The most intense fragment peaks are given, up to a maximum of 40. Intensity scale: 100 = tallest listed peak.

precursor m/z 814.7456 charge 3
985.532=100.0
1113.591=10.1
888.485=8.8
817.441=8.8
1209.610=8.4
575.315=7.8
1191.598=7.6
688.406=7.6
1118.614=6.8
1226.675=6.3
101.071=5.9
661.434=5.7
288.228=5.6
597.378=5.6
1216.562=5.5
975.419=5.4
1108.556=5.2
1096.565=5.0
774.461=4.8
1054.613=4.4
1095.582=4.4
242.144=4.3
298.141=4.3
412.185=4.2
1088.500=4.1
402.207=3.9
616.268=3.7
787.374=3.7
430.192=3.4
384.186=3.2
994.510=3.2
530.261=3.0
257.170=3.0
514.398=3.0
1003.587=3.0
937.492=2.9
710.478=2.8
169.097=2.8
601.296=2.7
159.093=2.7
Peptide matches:
1. AGDSVWASSGGLQLQPAEISEIAR (very likely, 90%)
Molecular formula: C105H168N30O37; Intensity explained: 68%; Precursor neutral mass: 2441.215 Da; Order not fixed by the main ion series: A1-V5, A7-G11, S20-R24
Fragment annotation: a2 101.071, W immonium 159.093, int(PA) 169.097, int(PAE) 298.141, b5-H2O 412.185, b5 430.192, y5 575.315, b6 616.268, y6 688.406, y7 817.441, y8 888.485, b11 975.419, y9 985.532, b12 1088.500, y10-H2O 1095.582, y10-NH3 1096.565, y10 1113.591, b13 1216.562, y11 1226.675

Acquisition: Enzyme used for proteolysis: trypsin.